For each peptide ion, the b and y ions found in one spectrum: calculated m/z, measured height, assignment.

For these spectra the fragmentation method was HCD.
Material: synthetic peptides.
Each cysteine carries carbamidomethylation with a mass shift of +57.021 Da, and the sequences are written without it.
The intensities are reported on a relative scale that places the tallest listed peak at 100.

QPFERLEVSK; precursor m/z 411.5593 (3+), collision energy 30
[147.113,53%] y1, [226.119,3%] b2, [234.145,49%] y2, [333.213,16%] y3, [366.224,56%] y6²⁺, [430.745,43%] y7²⁺, [504.280,100%] y8²⁺, [543.783,47%] b9²⁺

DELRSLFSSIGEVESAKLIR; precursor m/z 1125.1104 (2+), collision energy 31
[175.119,21%] y1, [245.077,3%] b2, [288.203,3%] y2, [401.287,3%] y3, [514.262,10%] b4, [687.451,12%] y6, [714.378,2%] b6, [915.562,8%] y8,
[946.534,3%] y17²⁺, [981.513,13%] b18²⁺, [1003.076,100%] y18²⁺, [1038.055,3%] b19²⁺, [1067.597,87%] y19²⁺, [1101.626,6%] y10, [1148.595,4%] b10, [1334.659,4%] b12,
[1388.774,4%] y13, [1535.843,3%] y14

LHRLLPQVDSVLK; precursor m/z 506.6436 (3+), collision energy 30
[147.113,41%] y1, [204.129,5%] b3²⁺, [251.150,15%] b2, [260.197,23%] y2, [260.671,20%] b4²⁺, [317.213,53%] b5²⁺, [330.700,2%] y6²⁺, [365.740,26%] b6²⁺,
[407.251,19%] b3, [429.769,35%] b7²⁺, [443.256,70%] y8²⁺, [446.297,22%] y4, [479.303,12%] b8²⁺, [520.335,32%] b4, [536.817,13%] b9²⁺, [561.324,44%] y5,
[580.333,14%] b10²⁺, [629.867,2%] b11²⁺, [633.419,100%] b5, [660.393,57%] y6, [702.920,38%] y12²⁺, [788.451,23%] y7, [858.531,15%] b7, [885.504,46%] y8,
[1159.658,2%] b10, [1258.727,2%] b11

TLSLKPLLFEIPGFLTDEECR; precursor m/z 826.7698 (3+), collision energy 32
[175.119,21%] y1, [215.139,26%] b2, [335.150,9%] y2, [464.192,7%] y3, [543.350,3%] b5, [571.845,2%] b10²⁺, [593.235,23%] y4, [612.272,48%] y10²⁺,
[708.262,22%] y5, [753.487,3%] b7, [809.309,44%] y6, [866.571,15%] b8, [922.393,25%] y7, [1013.639,7%] b9, [1069.462,13%] y8, [1126.483,24%] y9,
[1142.682,29%] b10, [1223.536,100%] y10, [1255.766,12%] b11

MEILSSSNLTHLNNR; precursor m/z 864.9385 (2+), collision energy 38
[175.119,9%] y1, [261.090,100%] b2, [289.162,3%] y2, [374.174,24%] b3, [403.205,11%] y3, [516.289,11%] y4, [653.348,14%] y5, [754.395,16%] y6,
[867.480,6%] y7, [981.522,6%] y8, [1068.554,12%] y9, [1155.587,18%] y10, [1242.619,33%] y11, [1355.703,11%] y12

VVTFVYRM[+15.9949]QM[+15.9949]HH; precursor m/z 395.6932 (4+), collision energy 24
[156.077,21%] y1, [199.144,15%] b2, [293.136,2%] y2, [300.192,2%] b3, [345.481,1%] y7³⁺, [378.504,2%] y8³⁺, [427.527,9%] y9³⁺, [436.187,4%] y6²⁺,
[447.260,1%] b4, [461.210,15%] y10³⁺, [494.232,3%] y11³⁺, [517.718,39%] y7²⁺, [567.253,100%] y8²⁺, [640.787,56%] y9²⁺, [691.311,22%] y10²⁺, [715.265,1%] y5